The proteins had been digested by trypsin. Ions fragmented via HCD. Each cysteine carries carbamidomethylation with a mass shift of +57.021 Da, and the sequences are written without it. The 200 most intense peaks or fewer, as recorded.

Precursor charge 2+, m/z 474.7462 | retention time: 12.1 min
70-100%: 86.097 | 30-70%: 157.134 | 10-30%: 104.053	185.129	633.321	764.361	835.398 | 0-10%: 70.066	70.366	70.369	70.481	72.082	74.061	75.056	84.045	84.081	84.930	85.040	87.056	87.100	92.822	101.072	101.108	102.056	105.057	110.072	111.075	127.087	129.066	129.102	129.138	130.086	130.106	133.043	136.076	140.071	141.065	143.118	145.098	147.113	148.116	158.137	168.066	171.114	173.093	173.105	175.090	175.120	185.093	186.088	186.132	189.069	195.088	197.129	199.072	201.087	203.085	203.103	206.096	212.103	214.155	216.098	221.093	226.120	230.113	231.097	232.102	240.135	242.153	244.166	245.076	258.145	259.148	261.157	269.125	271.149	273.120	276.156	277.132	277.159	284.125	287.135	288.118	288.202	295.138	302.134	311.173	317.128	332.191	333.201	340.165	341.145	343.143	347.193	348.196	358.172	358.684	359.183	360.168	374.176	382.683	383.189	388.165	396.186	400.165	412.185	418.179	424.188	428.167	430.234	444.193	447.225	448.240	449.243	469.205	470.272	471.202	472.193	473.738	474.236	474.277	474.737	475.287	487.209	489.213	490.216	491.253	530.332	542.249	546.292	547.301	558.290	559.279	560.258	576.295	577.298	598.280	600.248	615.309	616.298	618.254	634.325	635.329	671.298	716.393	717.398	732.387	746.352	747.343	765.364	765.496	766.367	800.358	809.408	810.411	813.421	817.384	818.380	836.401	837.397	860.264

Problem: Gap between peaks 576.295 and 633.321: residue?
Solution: With a residue mass of 57.021, glycine (G) matches the gap of 57.026.

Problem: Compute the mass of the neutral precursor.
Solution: A neutral mass of 947.478 Da follows from (m/z − 1.00728) × 2.

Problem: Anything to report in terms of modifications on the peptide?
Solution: None.

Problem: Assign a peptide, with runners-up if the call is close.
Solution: LAMGQTAEK
Reliability: secure, 99%

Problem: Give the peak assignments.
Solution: L/I immonium at 86.097; a2 at 157.134; b2 at 185.129; M immonium at 104.053; y7 at 764.361; y6 at 633.321; y8 at 835.398; y7 M+1 at 765.364; y4 at 448.240; y1 at 147.113; y6 M+1 at 634.325; y3 at 347.193; y1-H2O at 129.102; K-NH3 immonium at 84.081; y1-NH3 at 130.086; y8 M+1 at 836.401; L/I immonium M+1 at 87.100; y2 at 276.156; Q immonium at 101.072; y2-H2O at 258.145; a2 M+1 at 158.137; int(AM-CO) at 175.090; int(MGQ) at 317.128; T immonium at 74.061; E immonium at 102.056; E-H2O immonium at 84.045; int(TA) at 173.093; int(GQT) at 287.135; int(GQ) at 186.088; b2 M+1 at 186.132; y7 M+2 at 766.367; y7-H2O at 746.352; y5 at 576.295; int(GQT-H2O) at 269.125; y4 M+1 at 449.243; int(AM) at 203.085; y7 2+ at 382.683; int(GQTA) at 358.172; int(MGQT) at 418.179; int(TAE) at 302.134; int(MG) at 189.069; y6-H2O at 615.309; y6 M+2 at 635.329; int(AE) at 201.087; y4-H2O at 430.234; int(QT) at 230.113; int(QT-H2O) at 212.103; y5 M+1 at 577.298; y5-H2O at 558.290; y3 M+1 at 348.196; M immonium M+1 at 105.057; int(AMGQ) at 388.165; y6-NH3 at 616.298; int(TA-CO) at 145.098; y1-H2O M+1 at 130.106; y1 M+1 at 148.116; K immonium at 101.108; y2-H2O M+1 at 259.148; y2 M+1 at 277.159; y8-H2O at 817.384; int(TAE-H2O) at 284.125

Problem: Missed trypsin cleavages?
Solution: No, none.